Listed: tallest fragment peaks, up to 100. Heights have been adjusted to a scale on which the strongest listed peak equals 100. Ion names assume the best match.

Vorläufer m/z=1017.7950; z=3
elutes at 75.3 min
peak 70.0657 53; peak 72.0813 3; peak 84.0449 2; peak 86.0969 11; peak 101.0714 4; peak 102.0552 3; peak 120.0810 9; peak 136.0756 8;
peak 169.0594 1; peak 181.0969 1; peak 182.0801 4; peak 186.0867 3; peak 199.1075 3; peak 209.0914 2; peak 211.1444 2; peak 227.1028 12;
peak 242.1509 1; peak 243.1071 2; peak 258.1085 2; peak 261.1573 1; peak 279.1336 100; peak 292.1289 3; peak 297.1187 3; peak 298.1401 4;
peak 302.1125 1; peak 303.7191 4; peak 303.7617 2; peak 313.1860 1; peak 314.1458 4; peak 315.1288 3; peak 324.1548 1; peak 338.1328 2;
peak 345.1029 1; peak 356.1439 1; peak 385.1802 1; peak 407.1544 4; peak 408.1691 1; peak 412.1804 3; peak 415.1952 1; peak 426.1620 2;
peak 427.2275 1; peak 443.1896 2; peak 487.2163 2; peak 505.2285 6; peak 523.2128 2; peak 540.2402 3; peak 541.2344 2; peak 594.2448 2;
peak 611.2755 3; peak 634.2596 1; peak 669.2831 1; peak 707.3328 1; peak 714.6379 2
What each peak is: 182.0801 is y1, 279.1336 is y2, 408.1691 is y3, 505.2285 is y4, 634.2596 is y5, 292.1289 is b2, 407.1544 is b3, 487.2163 is y4-H2O, 186.0867 is internal AN, 199.1075 is internal PE-CO, 209.0914 is internal PE-H2O, 227.1028 is internal PE, 242.1509 is internal IQ, 243.1071 is internal NQ, 258.1085 is internal QE, 261.1573 is internal LF, 297.1187 is internal EAN-H2O, 298.1401 is internal APE, 302.1125 is internal DW, 313.1860 is internal QAI, 314.1458 is internal ANQ, 315.1288 is internal EAN, 324.1548 is internal PEP, 338.1328 is internal EPE-H2O, 345.1029 is internal DND, 356.1439 is internal EPE, 385.1802 is internal ANQA, 412.1804 is internal PEAN, 415.1952 is internal DWL, 427.2275 is internal NQAI, 443.1896 is internal EANQ, 540.2402 is internal PEANQ, 611.2755 is internal PEANQA, 70.0657 is imm P, 84.0449 is imm E-H2O, 86.0969 is imm L/I, 101.0714 is imm Q, 102.0552 is imm E, 120.0810 is imm F, 136.0756 is imm Y
Candidate: YQDWLDNDLFAPEANQAIQGQEPEPY [90%]
Modified residues: none | Error: +2.0 ppm | Explained intensity: 92% | Protein match: Valine--tRNA ligase (valS, A0A3F3GZL7) | Species: Fructobacillus tropaeoli | Measured neutral mass: 3050.363 Da

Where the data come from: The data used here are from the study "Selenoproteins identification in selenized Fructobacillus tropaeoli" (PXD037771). The analysed material came from Fructobacillus tropaeoli. Experimental condition: strain: CRL 2034; material: cell-free extract; medium: MRSf; time: 24 h growth; extract: size-exclusion chromatography selenium peak fraction, trypsin digest. Proteolysis was carried out with trypsin. Acquisition: HCD on Q Exactive HF.